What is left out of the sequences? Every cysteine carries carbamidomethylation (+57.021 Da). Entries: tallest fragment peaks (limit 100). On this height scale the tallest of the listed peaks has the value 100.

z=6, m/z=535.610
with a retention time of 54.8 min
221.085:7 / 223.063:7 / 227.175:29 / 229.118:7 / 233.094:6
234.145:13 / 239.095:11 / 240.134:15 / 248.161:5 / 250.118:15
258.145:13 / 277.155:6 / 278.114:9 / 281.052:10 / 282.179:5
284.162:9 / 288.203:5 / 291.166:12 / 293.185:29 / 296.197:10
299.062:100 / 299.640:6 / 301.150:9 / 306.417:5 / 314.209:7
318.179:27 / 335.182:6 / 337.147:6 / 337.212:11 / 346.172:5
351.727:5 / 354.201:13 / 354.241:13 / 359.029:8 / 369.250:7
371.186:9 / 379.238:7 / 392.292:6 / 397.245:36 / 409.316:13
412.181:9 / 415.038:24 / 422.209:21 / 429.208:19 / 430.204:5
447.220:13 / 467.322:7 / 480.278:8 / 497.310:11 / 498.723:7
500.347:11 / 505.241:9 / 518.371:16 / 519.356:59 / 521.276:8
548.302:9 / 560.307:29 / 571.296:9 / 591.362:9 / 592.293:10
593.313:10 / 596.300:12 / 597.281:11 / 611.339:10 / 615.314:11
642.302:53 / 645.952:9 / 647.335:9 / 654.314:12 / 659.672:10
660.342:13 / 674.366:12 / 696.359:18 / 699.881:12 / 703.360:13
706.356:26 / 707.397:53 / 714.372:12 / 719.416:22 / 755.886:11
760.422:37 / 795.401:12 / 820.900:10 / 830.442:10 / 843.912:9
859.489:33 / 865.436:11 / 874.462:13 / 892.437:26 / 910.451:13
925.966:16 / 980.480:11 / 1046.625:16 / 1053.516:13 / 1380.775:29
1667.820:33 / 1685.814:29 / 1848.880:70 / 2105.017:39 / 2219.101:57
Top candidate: LISTINANYIEKYEENRKHWGGGIMGSK (90%)
Explained intensity: 25%
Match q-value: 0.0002
Measured neutral mass: 3207.616 Da
Order not fixed by the main ion series: T4-Y9, N16-H19, G21-I24, S27-K28
Fragment ions:
  234.145 y2 +SK
  291.166 y3 +G
  422.209 y4 +M
  706.356 y8
  892.437 y9 +W
  714.372 y13(2+)
  1685.814 y15 +EE
  1848.880 y16 +Y
  659.672 y17(3+) +K
  1053.516 y18(2+) +E
  2219.101 y19 +I
  227.175 b2 +LI
  314.209 b3 +S
  1667.820 y15-H2O
  980.480 y17-NH3(2+)
  296.197 b3-H2O
  397.245 b4-H2O

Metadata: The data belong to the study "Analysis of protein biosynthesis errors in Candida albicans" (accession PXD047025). The sample comes from Candida albicans. Sample conditions: strain: T0; genotype: wild type; material: cells; medium: YPD; time: exponential phase (OD 1.0-1.5). The digest was prepared with trypsin. Instrument: Q Exactive.